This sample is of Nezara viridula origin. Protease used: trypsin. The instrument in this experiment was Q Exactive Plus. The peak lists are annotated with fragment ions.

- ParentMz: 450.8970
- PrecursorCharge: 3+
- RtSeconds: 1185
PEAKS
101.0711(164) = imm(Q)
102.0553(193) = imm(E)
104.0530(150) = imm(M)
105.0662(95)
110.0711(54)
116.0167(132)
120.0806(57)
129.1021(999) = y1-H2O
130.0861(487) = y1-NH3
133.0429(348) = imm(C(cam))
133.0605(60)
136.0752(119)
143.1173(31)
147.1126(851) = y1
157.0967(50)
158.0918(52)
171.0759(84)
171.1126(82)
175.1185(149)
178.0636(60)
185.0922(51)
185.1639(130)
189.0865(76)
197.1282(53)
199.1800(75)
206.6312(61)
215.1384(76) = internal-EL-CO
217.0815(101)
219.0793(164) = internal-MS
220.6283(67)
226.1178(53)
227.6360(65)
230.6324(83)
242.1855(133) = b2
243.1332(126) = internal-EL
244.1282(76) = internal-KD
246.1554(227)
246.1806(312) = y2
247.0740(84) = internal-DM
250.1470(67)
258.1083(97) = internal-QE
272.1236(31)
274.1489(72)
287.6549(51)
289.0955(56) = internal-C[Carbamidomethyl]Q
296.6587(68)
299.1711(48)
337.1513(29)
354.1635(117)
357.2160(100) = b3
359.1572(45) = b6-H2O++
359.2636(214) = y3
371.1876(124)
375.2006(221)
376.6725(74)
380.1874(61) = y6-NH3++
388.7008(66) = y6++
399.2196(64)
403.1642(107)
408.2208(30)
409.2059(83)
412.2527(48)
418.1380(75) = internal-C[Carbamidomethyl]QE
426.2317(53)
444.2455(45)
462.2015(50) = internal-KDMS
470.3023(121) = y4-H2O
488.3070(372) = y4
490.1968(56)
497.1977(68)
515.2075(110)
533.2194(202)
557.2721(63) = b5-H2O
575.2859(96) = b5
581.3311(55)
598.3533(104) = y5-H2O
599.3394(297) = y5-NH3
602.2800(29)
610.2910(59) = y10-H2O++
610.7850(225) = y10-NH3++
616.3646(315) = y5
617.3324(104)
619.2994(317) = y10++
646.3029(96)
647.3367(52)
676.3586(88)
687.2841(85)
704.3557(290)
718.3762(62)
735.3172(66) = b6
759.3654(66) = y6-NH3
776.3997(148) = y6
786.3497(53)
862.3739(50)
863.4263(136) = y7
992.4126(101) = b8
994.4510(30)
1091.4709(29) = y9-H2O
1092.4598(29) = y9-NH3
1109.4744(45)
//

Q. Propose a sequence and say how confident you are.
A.
  LKDMSC[Carbamidomethyl]QELVK: firm

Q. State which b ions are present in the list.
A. b2, b3, b5, b6 and b8.

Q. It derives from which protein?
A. Proteasome subunit alpha type (NEZAVI_LOCUS864, A0A9P0GVJ4), residues 182 to 192.